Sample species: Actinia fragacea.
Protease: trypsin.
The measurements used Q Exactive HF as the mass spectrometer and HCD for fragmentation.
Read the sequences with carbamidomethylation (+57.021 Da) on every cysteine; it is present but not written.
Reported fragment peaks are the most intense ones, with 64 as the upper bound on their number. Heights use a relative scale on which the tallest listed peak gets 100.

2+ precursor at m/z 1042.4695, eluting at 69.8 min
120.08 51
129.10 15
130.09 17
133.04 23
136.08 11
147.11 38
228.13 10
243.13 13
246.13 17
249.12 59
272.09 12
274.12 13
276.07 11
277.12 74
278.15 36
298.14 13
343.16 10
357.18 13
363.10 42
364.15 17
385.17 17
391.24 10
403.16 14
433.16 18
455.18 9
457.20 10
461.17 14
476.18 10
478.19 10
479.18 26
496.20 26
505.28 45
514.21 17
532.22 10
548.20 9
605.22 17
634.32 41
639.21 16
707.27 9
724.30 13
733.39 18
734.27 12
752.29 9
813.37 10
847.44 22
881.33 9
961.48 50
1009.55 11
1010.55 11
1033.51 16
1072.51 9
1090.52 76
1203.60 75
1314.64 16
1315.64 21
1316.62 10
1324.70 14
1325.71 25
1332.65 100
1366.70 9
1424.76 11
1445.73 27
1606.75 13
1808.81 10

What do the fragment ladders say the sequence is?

The precursor's neutral mass is 2082.924 Da, given m/z 1042.4695 and charge 2+.

y series read C-terminus first; origin at water plus a proton (19.018):
y1 147.11: +128.09 = K
y2 278.15: +131.04 = M
y3 391.24: +113.09 = L/I
y4 505.28: +114.04 = N
y5 634.32: +129.04 = E
y6 733.39: +99.07 = V
y7 847.44: +114.05 = N
y8 961.48: +114.04 = N
y9 1090.52: +129.04 = E
y10 1203.60: +113.08 = L/I
y11 1332.65: +129.05 = E
y12 1445.73: +113.08 = L/I
Gap between the last y ion and the whole peptide (MH+): 638.20 = a stretch of undetermined residues

From the N-terminus, the b series, with one proton (1.007) as its origin:
b2 277.12: +276.11 = tentatively E + F, order unknown
b3 364.15: +87.03 = S
b4 479.18: +115.03 = D
b5 639.21: +160.03 = C(+57.02)
b6 752.29: +113.08 = L/I
b7 881.33: +129.04 = E

The steps fix [276.11 Da]SDCLELENNVENLMK, where a mass stands for residues that they leave open. Mass does not tell L from I, so L stands for either.

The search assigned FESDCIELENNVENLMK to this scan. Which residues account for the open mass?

- FE: calculated 276.111, observed 276.11
The whole peptide comes to 2082.924 Da, against 2082.924 measured.

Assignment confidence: 99%
Explained peaks: y11 (1332.65), y9 (1090.52), y10 (1203.60), b2 (277.12), a2 (249.12), F immonium (120.08), y8 (961.48), y4 (505.28), internal SDC (363.10), y5 (634.32), y1 (147.11), y2 (278.15), y12 (1445.73), b4 (479.18), C(cam) immonium (133.04), y7 (847.44), y11-H2O M+1 (1315.64), y6 (733.39), internal CI-CO (246.13), y1-NH3 (130.09), b3 (364.15), y11-H2O (1314.64), b5 (639.21), y1-H2O (129.10), b4-H2O (461.17), internal CIE (403.16), internal CI (274.12), a6 (724.30), internal IE (243.13), internal LEN (357.18), internal DC (276.07), internal SDCI (476.18), y3 (391.24), internal ENNV (457.20), internal NL (228.13), internal NVE (343.16), y9-H2O (1072.51), b6 (752.29), b7 (881.33)